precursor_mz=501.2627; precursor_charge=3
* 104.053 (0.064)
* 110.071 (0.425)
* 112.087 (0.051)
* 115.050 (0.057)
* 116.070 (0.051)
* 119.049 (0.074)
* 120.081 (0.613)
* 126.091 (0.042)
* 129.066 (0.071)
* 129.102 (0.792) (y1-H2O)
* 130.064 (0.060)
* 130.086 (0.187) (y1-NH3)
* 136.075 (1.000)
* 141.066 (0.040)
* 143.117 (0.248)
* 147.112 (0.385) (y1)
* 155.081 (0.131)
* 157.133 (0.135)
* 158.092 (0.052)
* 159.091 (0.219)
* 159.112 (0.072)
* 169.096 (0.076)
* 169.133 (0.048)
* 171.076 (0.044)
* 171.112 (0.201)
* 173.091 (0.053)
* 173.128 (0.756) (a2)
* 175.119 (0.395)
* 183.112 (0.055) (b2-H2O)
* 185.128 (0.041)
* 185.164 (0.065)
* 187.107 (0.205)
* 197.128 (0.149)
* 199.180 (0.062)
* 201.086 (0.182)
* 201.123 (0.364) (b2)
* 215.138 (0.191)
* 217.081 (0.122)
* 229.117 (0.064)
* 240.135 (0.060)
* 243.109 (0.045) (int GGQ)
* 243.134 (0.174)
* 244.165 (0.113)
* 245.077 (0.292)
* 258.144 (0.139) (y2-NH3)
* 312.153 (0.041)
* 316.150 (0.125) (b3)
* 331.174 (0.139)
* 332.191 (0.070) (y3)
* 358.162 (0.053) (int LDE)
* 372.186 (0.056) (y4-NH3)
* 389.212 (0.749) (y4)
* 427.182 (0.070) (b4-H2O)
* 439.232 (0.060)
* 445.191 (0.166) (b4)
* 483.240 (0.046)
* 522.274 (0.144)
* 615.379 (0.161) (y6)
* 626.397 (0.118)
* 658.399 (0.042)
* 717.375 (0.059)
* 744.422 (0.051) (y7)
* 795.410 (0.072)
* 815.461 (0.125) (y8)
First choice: SLDEIEAELLGGQK
Posterior probability: 99%
Monoisotopic mass: 1500.7672 Da
Measured neutral mass: 1500.766 Da

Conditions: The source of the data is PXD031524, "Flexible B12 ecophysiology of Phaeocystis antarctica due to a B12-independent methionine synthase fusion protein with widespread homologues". Species of origin: Phaeocystis antarctica. For digestion, trypsin was used. Measured on Q Exactive.